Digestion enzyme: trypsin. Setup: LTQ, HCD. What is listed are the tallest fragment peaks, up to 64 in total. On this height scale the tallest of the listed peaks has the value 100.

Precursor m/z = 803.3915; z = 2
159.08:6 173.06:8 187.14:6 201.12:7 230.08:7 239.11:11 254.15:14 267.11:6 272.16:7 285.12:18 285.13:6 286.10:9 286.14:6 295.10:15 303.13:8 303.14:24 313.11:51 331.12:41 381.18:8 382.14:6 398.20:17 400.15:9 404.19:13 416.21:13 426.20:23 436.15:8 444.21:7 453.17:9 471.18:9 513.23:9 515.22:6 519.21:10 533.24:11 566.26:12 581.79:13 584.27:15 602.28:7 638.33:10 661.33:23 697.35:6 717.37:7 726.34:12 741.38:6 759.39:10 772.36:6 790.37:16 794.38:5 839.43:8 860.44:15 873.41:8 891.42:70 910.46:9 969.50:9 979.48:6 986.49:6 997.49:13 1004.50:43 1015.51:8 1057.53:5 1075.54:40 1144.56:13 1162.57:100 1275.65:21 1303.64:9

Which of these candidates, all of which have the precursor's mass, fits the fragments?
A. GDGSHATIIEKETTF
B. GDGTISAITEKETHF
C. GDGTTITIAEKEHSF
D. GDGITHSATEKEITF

Best fit: B
Count the b and y ions that match: 3 for A, 19 for B, 7 for C and 6 for D.

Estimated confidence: 99%
Interpreted peaks:
mz,ion
1162.57,y(10)
891.42,y(7)
313.11,b(4)-H2O
1004.50,y(8)
331.12,b(4)
1075.54,y(9)
303.14,y(2)
661.33,y(5)
426.20,b(5)-H2O
1275.65,y(11)
790.37,y(6)
584.27,b(7)-H2O
254.15,int GTI-H2O
581.79,y(10)²⁺
1144.56,y(10)-H2O
404.19,y(3)
416.21,a(5)
239.11,int TH
533.24,y(4)
638.33,y(11)²⁺
513.23,b(6)-H2O
1303.64,b(13)
303.13,a(4)
873.41,y(7)-H2O
173.06,b(2)
272.16,int GTI
717.37,y(13)²⁺
444.21,b(5)
201.12,int IS
230.08,b(3)
602.28,b(7)
697.35,b(8)-H2O
772.36,y(6)-H2O
986.49,y(8)-H2O
285.13,y(2)-H2O
159.08,int GT
515.22,y(4)-H2O
794.38,precursor-H2O²⁺
1057.53,y(9)-H2O